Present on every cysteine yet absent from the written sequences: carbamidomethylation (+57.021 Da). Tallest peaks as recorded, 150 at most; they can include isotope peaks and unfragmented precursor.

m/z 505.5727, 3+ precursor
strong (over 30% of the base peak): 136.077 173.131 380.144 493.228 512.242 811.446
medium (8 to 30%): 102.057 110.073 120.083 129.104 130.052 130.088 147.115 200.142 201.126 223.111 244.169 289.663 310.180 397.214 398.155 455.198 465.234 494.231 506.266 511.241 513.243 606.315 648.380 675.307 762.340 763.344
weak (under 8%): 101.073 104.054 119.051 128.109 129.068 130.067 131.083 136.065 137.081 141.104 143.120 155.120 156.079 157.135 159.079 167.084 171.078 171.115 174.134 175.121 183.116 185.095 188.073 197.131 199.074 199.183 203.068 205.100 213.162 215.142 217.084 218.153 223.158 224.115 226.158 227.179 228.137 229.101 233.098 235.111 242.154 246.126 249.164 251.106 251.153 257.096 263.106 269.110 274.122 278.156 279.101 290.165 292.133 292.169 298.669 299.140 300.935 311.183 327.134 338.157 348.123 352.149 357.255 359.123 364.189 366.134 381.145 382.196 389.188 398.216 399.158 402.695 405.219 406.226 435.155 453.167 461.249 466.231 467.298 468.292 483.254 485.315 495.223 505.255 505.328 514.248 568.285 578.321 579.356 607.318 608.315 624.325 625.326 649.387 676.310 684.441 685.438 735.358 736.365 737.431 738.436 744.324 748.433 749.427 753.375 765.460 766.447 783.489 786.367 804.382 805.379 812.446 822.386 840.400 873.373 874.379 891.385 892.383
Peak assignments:
mz,ion
147.115,y1 +K
310.180,y2 +Y
397.214,y3 +S
512.242,y4 +D
675.307,y5 +Y
338.157,y5 2+
762.340,y6 +S
891.385,y7 +E
398.155,b3 +EMH
511.241,b4 +L
624.325,b5 +L
753.375,b6 +E
840.400,b7 +S
129.104,y1-H2O
130.088,y1-NH3
292.169,y2-H2O
494.231,y4-H2O
744.324,y6-H2O
873.373,y7-H2O
380.144,b3-H2O
493.228,b4-H2O
606.315,b5-H2O
735.358,b6-H2O
822.386,b7-H2O
102.057,a1
233.098,a2
199.074,int. ES-H2O
199.183,int. LL-CO
203.068,int. DS
217.084,int. ES
223.111,int. SY-CO
223.158,int. HL-CO
227.179,int. LL
251.106,int. SY
251.153,int. HL
269.110,int. MH
279.101,int. YD
348.123,int. SYD-H2O
366.134,int. SYD
382.196,int. MHL
453.167,int. SYDS
104.054,imm M
110.073,imm H
136.077,imm Y
137.081,imm Y isotope
224.115,int. SY-CO isotope
311.183,y2 isotope
381.145,b3-H2O isotope
398.216,y3 isotope
399.158,b3 isotope
513.243,y4 isotope
514.248,y4 2nd isotope
607.318,b5-H2O isotope
625.326,b5 isotope
676.310,y5 isotope
736.365,b6-H2O isotope
763.344,y6 isotope
874.379,y7-H2O isotope
892.383,y7 isotope
Peptide call: EMHLLESYDSYK (0.99)
Theoretical neutral mass: 1513.6759 Da | Bonds covered: 9 of 11 | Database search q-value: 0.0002 | From protein: DNA-directed RNA polymerase subunit omega (rpoZ, A0AAW9K9V3) | Organism: Carnobacterium maltaromaticum | Stretches of unproven order: E1-H3
Further peaks fit a co-eluting peptide: SLYYQLPK, 2+, precursor 506.29. Ions: b2 201.126, y2 244.169, y3 357.255, b3 364.189, y4 485.315, y5 648.380, y6 811.446

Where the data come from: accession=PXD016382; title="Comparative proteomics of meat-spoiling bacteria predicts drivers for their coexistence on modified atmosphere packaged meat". Experimental condition: material: bacterial cells; medium: meat simulation medium; time: exponential growth phase. The proteins had been digested by trypsin. Spectra were acquired by HCD fragmentation; the instrument was Q Exactive HF-X.